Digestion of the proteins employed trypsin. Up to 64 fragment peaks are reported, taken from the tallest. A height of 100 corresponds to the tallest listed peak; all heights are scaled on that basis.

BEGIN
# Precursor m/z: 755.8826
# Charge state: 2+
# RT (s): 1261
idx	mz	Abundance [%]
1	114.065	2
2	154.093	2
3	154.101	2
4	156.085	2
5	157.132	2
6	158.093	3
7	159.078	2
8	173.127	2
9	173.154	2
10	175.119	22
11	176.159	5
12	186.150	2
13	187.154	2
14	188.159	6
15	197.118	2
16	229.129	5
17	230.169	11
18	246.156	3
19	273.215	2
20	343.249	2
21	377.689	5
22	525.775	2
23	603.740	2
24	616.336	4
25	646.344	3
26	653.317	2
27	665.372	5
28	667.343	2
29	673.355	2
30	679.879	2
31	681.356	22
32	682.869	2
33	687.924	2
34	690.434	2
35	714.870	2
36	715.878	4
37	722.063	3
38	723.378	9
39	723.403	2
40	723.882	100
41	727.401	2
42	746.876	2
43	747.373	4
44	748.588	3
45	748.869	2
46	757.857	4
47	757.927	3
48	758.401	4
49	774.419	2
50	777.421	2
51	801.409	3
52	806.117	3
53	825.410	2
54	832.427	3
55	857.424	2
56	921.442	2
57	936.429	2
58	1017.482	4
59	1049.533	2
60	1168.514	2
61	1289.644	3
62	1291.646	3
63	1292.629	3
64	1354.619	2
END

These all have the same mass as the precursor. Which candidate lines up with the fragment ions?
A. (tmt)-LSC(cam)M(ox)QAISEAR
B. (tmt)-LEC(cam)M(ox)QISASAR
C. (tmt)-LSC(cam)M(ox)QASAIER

A
For the b and y ions, the match counts are 8 for A, 4 for B and 6 for C.

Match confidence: very high
Fragment assignments:
m/z 158.09: y1-NH3
m/z 175.12: y1
m/z 229.13: y2-NH3
m/z 230.17: tag ion
m/z 246.16: y2
m/z 343.25: b1
m/z 646.34: y6
m/z 673.36: b4-CH4SO
m/z 723.88: p-CH4SO²⁺
m/z 746.88: p-H2O²⁺
m/z 747.37: p-NH3²⁺
m/z 774.42: y7
m/z 801.41: b5-CH4SO
m/z 921.44: y8
m/z 1017.48: y9-CH4SO
m/z 1049.53: b7
m/z 1168.51: y10